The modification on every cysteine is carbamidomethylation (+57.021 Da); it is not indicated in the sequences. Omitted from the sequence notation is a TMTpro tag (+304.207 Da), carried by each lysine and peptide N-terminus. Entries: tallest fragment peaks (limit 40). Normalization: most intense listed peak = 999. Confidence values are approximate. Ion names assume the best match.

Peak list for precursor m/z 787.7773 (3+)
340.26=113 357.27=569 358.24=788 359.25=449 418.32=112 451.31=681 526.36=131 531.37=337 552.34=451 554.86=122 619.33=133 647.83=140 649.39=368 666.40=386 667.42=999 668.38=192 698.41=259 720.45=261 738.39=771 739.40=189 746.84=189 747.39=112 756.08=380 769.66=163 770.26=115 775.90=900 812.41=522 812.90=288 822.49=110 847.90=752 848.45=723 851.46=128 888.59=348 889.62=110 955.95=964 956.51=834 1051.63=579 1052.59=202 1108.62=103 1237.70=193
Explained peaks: {"y(1)": 451.31, "y(2)": 552.34, "y(3)": 667.42, "y(4)": 738.39, "y(5)": 851.46, "b(1)": 418.32, "b(2)": 531.37, "b(5)": 888.59, "b(6)": 1051.63, "b(6)++": 526.36, "b(7)": 1108.62, "b(8)": 1237.70, "b(8)++": 619.33, "b(9)++": 647.83, "b(10)++": 698.41, "b(11)++": 756.08, "b(12)++": 812.41, "b(13)++": 847.90, "b(15)++": 955.95, "y(4)-H2O": 720.45, "b(11)-H2O++": 746.84, "y(3) iso1": 668.38, "y(4) iso1": 739.40, "b(5) iso1": 889.62, "b(6) iso1": 1052.59}
Leading candidate: LLPFLYGEGTDLADTK
Conf.: very strong, 99%
Elemental formula: C97[13C]14H175N19[15N]4O32 | Theoretical neutral mass: 2360.3125 Da | Intensity explained: 60% | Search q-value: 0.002 | Observed mass: 2360.310 Da | Cleavage: one end was not made by the enzyme

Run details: Sample organism: Streptomyces formicae. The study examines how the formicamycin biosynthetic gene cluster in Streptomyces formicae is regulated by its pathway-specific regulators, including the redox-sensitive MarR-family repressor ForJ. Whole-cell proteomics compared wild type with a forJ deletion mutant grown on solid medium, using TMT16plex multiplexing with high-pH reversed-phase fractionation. Experimental condition: material: whole-cell biomass; medium: SFM agar; time: 5 days growth. Cleaved with trypsin. Measured on Orbitrap Eclipse (CID). Fragment m/z values are accurate only to about 0.5.